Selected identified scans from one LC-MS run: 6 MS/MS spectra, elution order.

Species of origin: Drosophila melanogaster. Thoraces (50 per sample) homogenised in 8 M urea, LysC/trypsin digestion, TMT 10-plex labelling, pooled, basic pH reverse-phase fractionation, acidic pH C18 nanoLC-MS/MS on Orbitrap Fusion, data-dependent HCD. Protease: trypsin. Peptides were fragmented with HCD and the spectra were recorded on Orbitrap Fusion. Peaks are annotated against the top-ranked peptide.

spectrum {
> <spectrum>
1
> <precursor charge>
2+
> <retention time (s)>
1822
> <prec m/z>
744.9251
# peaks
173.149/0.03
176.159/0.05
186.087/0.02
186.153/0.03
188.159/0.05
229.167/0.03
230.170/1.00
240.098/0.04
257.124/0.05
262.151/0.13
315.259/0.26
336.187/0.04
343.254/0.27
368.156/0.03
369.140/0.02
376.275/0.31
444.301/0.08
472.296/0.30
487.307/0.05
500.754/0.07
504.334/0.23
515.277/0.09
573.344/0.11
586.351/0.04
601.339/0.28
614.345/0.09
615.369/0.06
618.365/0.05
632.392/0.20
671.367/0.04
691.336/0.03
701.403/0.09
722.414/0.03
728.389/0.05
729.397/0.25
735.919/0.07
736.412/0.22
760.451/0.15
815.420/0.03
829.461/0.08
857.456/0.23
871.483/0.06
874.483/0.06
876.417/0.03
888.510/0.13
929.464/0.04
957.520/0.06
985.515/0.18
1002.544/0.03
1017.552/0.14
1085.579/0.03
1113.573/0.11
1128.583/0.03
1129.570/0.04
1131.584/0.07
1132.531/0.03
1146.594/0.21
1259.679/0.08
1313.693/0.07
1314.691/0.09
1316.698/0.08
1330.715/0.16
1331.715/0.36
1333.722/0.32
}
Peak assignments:
376.28 → y1 +K[+229.1629]
504.33 → y2 +Q
632.39 → y3 +Q
760.45 → y4 +Q
888.51 → y5 +Q
1017.55 → y6 +E
1146.59 → y7 +E
343.25 → b1 +[+229.1629]-I
472.30 → b2 +E
601.34 → b3 +E
729.40 → b4 +Q
857.46 → b5 +Q
985.52 → b6 +Q
1113.57 → b7 +Q
487.31 → y2-NH3
615.37 → y3-NH3
871.48 → y5-NH3
1128.58 → y7-H2O
1129.57 → y7-NH3
315.26 → a1
444.30 → a2
573.34 → a3
701.40 → a4
829.46 → a5
957.52 → a6
1085.58 → a7
735.92 → parent-H2O^2
736.41 → parent-NH3^2
257.12 → int QQ
230.17 → intact tag
Candidate: [+229.1629]-IEEQQQQK[+229.1629]
Probability: 0.99
PTMs: a TMT 6/10/11-plex tag on the N-terminus and a TMT 6/10/11-plex tag on K8 | Intensity explained: 69%

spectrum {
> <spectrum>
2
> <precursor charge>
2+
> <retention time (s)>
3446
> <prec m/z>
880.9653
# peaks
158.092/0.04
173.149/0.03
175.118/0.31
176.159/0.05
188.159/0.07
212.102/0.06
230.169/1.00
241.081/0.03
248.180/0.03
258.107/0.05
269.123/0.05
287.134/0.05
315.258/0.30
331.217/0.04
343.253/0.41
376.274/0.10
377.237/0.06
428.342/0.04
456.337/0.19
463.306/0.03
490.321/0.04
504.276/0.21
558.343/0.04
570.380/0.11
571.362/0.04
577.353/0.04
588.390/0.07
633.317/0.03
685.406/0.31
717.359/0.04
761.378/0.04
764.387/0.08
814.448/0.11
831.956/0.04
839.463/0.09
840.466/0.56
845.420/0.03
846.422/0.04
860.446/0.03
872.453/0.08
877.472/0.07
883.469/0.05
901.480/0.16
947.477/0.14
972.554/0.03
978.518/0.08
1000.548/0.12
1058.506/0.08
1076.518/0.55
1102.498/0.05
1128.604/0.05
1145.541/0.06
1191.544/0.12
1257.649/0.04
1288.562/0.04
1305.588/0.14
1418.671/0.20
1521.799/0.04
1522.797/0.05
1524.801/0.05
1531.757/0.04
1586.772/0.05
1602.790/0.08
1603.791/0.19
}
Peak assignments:
175.12 → y1 +R
504.28 → y4 +SLE
633.32 → y5 +E
761.38 → y6 +Q
860.45 → y7 +V
947.48 → y8 +S
1076.52 → y9 +E
1191.54 → y10 +D
1305.59 → y11 +N
1418.67 → y12 +I
343.25 → b1 +[+229.1629]-I
456.34 → b2 +I
570.38 → b3 +N
685.41 → b4 +D
814.45 → b5 +E
901.48 → b6 +S
1000.55 → b7 +V
1128.60 → b8 +Q
1257.65 → b9 +E
158.09 → y1-NH3
287.13 → y2-NH3
1058.51 → y9-H2O
1288.56 → y11-NH3
883.47 → b6-H2O
315.26 → a1
428.34 → a2
972.55 → a7
872.45 → parent-NH3^2
258.11 → int QE
230.17 → intact tag
Candidate: [+229.1629]-IINDESVQESLER
Probability: 0.99
PTMs: a TMT 6/10/11-plex tag on the N-terminus | Intensity explained: 68%

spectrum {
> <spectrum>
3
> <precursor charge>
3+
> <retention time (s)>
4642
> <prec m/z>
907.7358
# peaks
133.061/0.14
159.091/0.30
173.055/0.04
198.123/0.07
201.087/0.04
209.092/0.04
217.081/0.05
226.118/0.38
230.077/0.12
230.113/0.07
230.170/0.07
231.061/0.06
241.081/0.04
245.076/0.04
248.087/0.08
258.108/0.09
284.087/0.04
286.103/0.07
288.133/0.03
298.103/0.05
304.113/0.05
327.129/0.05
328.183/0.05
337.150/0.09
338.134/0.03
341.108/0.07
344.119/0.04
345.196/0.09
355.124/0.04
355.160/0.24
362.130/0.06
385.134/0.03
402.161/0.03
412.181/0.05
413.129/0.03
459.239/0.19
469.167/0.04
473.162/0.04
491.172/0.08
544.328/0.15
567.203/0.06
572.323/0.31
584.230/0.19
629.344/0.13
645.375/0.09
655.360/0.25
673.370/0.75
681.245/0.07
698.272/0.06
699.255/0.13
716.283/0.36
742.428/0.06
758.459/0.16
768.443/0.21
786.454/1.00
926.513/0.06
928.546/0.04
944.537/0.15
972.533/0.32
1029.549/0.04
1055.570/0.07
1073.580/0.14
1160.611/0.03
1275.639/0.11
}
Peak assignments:
133.06 → y1 +N
248.09 → y2 +D
362.13 → y4 +GG
491.17 → y5 +E
716.28 → y7 +PQ
345.20 → b1 +[+229.1629]-D
459.24 → b2 +N
572.32 → b3 +L
673.37 → b4 +T
786.45 → b5 +L
972.53 → b6 +W
1073.58 → b7 +T
1160.61 → b8 +S
1275.64 → b9 +D
230.08 → y2-H2O
231.06 → y2-NH3
344.12 → y4-H2O
473.16 → y5-H2O
698.27 → y7-H2O
699.26 → y7-NH3
655.36 → b4-H2O
768.44 → b5-H2O
1055.57 → b7-H2O
544.33 → a3
645.38 → a4
758.46 → a5
944.54 → a6
173.06 → int GD
198.12 → int PQ-CO
201.09 → int EA
217.08 → int DT
226.12 → int PQ
230.11 → int TQ
245.08 → int DE
258.11 → int QE
286.10 → int TSD-H2O
288.13 → int WT
304.11 → int TSD
337.15 → int EPQ-H2O
355.16 → int EPQ
402.16 → int DTQG
412.18 → int PQEG
584.23 → int PQEGGD
159.09 → immonium W
230.17 → intact tag
Candidate: [+229.1629]-DNLTLWTSDTQGDEAEPQEGGDN
Probability: 0.99
PTMs: a TMT 6/10/11-plex tag on the N-terminus | Intensity explained: 88%

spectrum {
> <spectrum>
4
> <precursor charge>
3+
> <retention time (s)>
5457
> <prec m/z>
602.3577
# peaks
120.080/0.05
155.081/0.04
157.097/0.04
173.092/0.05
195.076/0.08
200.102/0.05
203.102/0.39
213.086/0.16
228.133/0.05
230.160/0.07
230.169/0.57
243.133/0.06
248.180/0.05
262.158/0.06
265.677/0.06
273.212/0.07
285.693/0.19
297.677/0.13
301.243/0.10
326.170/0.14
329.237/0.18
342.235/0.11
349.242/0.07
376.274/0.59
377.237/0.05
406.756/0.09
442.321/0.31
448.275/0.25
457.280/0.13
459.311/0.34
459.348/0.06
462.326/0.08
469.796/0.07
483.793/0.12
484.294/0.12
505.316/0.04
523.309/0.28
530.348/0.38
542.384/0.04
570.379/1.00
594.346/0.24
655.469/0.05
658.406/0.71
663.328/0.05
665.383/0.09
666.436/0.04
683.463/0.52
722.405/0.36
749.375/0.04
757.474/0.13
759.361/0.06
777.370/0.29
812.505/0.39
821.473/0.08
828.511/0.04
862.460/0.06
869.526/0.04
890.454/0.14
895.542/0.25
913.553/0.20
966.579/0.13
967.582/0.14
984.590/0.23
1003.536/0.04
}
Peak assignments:
376.27 → y1 +K[+229.1629]
523.31 → y2 +M[+15.9949]
262.16 → y2^2
594.35 → y3 +A
297.68 → y3^2
665.38 → y4 +A
722.41 → y5 +G
821.47 → y6 +V
329.24 → b1 +[+229.1629]-V
442.32 → b2 +I
570.38 → b3 +Q
683.46 → b4 +L
812.51 → b5 +E
913.55 → b6 +T
984.59 → b7 +A
459.31 → y2-CH4SO
230.16 → y2-CH4SO^2
530.35 → y3-CH4SO
265.68 → y3-CH4SO^2
658.41 → y5-CH4SO
757.47 → y6-CH4SO
828.51 → y7-CH4SO
666.44 → b4-NH3
895.54 → b6-H2O
966.58 → b7-H2O
301.24 → a1
542.38 → a3
655.47 → a4
155.08 → int TA-H2O
157.10 → int VG
173.09 → int TA
200.10 → int GAA
228.13 → int AVG
243.13 → int LE
230.17 → intact tag
967.58 → b7-H2O iso1
Candidate: [+229.1629]-VIQLETAVGAAM[+15.9949]K[+229.1629]
Probability: 0.99
PTMs: a TMT 6/10/11-plex tag on the N-terminus, oxidation on M12 and a TMT 6/10/11-plex tag on K13 | Intensity explained: 72%

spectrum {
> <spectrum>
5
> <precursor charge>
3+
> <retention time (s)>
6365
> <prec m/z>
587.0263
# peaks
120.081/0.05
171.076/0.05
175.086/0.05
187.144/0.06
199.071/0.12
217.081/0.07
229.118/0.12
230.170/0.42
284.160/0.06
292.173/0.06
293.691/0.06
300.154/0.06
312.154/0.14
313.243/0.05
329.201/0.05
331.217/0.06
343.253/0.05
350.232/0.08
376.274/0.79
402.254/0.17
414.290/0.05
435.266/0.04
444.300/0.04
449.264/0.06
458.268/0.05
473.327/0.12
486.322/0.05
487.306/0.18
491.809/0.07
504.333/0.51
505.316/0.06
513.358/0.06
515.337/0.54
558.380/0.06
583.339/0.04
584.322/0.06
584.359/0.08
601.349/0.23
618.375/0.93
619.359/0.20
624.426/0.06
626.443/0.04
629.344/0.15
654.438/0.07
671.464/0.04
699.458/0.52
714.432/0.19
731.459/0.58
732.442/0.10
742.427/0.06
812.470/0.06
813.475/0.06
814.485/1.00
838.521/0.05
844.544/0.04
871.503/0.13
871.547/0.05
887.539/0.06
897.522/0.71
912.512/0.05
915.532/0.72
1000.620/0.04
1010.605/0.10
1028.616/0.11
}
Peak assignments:
376.27 → y1 +K[+229.1629]
504.33 → y2 +Q
618.38 → y3 +N
731.46 → y4 +I
844.54 → y5 +I
331.22 → b1 +[+229.1629]-T
402.25 → b2 +A
515.34 → b3 +L
699.46 → b5 +AI
814.49 → b6 +D
915.53 → b7 +T
1028.62 → b8 +I
486.32 → y2-H2O
487.31 → y2-NH3
601.35 → y3-NH3
714.43 → y4-NH3
897.52 → b7-H2O
1010.61 → b8-H2O
671.46 → a5
887.54 → a7
1000.62 → a8
199.07 → int DT-H2O
217.08 → int DT
229.12 → int ID
300.15 → int AID
230.17 → intact tag
Candidate: [+229.1629]-TALAIDTIINQK[+229.1629]
Probability: 0.99
PTMs: a TMT 6/10/11-plex tag on the N-terminus and a TMT 6/10/11-plex tag on K12 | Intensity explained: 76%

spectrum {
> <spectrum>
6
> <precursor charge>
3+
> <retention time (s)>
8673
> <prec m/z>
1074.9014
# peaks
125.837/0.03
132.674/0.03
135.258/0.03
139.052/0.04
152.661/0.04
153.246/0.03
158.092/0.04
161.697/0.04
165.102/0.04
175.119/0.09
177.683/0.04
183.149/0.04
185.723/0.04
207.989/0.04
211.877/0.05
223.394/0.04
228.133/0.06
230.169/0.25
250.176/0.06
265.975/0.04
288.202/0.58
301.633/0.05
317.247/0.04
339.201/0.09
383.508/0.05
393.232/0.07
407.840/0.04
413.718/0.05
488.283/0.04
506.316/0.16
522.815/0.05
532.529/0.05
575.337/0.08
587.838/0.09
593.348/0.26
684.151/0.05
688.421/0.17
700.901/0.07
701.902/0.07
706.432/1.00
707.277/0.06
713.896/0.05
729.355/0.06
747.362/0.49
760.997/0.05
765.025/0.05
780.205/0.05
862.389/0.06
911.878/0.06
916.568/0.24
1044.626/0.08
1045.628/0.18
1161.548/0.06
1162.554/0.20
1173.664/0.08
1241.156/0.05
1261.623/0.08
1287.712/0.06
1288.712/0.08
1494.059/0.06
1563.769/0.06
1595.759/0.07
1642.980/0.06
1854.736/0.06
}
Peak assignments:
175.12 → y1 +R
288.20 → y2 +L
747.36 → y7
862.39 → y8 +D
1161.55 → y10 +WI
1595.76 → y14
393.23 → b1 +[+229.1629]-Y
506.32 → b2 +L
593.35 → b3 +S
706.43 → b4 +L
916.57 → b6 +PL
1044.63 → b7 +Q
1173.66 → b8 +E
1287.71 → b9 +N
158.09 → y1-NH3
729.36 → y7-H2O
575.34 → b3-H2O
688.42 → b4-H2O
228.13 → int NI
339.20 → int PLQ
230.17 → intact tag
1288.71 → b9 iso1
Candidate: [+229.1629]-YLSLPLQENIVQATYVWIDGTGEDLR
Probability: 0.99
PTMs: a TMT 6/10/11-plex tag on the N-terminus | Intensity explained: 64%